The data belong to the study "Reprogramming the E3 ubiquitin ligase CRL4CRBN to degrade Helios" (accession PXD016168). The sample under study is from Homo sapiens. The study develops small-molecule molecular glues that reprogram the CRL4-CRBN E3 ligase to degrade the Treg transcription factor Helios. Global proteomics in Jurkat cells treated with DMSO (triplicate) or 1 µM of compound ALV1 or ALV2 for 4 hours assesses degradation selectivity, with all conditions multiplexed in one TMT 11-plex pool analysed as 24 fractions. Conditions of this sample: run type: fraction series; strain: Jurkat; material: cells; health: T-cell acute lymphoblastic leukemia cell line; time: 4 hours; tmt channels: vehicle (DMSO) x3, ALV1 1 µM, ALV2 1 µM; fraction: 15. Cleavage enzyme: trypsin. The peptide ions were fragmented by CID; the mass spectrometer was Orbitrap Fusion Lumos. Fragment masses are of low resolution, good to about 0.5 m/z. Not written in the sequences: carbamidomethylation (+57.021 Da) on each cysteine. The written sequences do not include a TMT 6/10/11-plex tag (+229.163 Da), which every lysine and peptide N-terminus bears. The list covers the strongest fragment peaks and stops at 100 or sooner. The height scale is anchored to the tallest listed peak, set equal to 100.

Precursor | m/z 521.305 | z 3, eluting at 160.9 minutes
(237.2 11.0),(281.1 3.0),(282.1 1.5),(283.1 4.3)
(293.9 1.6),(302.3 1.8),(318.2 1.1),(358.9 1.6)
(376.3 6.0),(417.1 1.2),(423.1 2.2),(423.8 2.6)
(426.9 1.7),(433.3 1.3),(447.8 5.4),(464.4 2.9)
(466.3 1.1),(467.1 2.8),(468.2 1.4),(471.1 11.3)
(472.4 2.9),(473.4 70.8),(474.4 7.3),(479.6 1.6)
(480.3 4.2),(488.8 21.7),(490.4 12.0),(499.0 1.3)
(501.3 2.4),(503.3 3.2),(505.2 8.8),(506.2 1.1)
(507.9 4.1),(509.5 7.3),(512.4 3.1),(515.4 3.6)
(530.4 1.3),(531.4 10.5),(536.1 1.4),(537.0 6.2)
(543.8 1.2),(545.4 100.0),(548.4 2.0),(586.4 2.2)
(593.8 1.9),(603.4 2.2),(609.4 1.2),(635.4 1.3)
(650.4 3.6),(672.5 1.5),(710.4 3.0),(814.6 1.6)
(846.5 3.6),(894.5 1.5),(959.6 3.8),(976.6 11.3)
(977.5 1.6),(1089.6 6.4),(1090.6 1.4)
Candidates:
1. LENMENLLK (confidence 50%)
2. LENMELNLK (confidence 5%)
Fragment annotation for the first candidate: y1 = 376.3; y6^2 = 488.8; prec-18^3 = 515.4; y7^2 = 545.4; b3 = 586.4; b5 = 846.5; y6-17 = 959.6; y6 = 976.6; y6 isotope = 977.5